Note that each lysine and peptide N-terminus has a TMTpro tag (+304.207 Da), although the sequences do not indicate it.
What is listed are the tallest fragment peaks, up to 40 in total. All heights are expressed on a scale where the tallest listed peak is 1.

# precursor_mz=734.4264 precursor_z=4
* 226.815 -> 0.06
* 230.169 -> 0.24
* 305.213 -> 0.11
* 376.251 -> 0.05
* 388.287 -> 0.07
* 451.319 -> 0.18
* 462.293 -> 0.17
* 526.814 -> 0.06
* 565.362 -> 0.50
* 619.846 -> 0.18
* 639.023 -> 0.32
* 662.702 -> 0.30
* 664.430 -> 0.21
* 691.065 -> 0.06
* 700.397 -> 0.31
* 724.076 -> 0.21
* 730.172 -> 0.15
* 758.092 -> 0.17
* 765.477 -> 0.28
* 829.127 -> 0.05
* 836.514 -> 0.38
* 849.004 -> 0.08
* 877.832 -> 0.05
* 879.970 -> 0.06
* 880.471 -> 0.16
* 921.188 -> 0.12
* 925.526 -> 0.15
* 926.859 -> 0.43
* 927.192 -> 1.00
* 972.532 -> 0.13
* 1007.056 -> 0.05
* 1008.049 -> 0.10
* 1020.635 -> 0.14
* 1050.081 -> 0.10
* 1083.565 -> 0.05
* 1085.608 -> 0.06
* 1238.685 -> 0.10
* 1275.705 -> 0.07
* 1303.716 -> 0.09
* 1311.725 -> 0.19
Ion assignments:
451.319	y1
565.362	y2
664.430	y3
765.477	y4
836.514	y5
1020.635	y7
849.004	y10++
376.251	b1
462.293	b3++
526.814	b4++
1238.685	b6
619.846	b6++
639.023	b9+++
662.702	b10+++
700.397	b11+++
1085.608	b12++
724.076	b12+++
730.172	precursor-NH3++++
305.213	intact tag
Call: AKDEADEKDAIATVNK
ID confidence: 0.99
PTMs: only the fixed ones
Precursor error: -1.7 ppm
Share of listed intensity explained: 53%
Bond coverage: 11 of 15
Order not fixed by the main ion series: K2-D3, A5-D6, E7-D9

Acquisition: Protein cleavage by trypsin. Spectrometer: Orbitrap Fusion Lumos.